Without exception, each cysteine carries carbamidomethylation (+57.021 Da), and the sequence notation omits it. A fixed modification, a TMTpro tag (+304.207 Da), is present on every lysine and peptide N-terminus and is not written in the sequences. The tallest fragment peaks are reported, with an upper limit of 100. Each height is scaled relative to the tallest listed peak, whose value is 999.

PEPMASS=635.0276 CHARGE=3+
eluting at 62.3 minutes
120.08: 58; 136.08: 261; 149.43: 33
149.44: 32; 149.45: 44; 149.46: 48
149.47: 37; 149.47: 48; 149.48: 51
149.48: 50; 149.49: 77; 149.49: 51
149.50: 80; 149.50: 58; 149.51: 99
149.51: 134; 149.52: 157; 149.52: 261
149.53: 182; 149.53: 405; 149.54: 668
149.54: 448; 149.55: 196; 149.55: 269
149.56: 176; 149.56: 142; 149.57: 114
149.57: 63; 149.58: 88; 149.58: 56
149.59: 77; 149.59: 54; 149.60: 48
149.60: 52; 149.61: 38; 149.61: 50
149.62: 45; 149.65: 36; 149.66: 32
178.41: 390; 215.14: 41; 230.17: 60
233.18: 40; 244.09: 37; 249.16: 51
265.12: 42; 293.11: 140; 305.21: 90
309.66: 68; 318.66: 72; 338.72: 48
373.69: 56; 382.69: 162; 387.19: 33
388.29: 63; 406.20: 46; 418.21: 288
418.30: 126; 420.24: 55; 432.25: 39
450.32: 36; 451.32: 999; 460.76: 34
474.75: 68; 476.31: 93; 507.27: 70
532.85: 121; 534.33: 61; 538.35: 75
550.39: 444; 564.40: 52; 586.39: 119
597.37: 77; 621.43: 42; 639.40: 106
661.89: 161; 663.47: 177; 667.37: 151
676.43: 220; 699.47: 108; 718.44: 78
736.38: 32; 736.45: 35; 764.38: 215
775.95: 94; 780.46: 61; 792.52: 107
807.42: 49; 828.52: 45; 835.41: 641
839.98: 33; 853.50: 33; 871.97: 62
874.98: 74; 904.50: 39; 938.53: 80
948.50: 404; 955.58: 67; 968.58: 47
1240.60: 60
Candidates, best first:
1. DSEQALYELVK (firm)
Mods: only the fixed ones | Mass error: +0.8 ppm | Share of listed intensity explained: 30% | Protein match: Mesoderm induction early response protein 2 (MIER2, Q8N344) | Location: 266-276 | Protein's organism: Homo sapiens
Annotation:
451.32: y1
550.39: y2
663.47: y3
792.52: y4
955.58: y5
420.24: b1
507.27: b2
764.38: b4
835.41: b5
948.50: b6
1240.60: b8
736.38: a4
807.42: a5
406.20: int LYE
136.08: immonium Y
305.21: tag ion
Likely also present: LPALEGTLQPQK [z=3] - b3 586.39, y3 676.43, b4 699.47, b5 828.52

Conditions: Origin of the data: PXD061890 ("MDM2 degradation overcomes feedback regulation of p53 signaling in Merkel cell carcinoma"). The sample was prepared from Homo sapiens. The protease here was trypsin. The peptide ions were fragmented by HCD; the mass spectrometer was Orbitrap Fusion Lumos.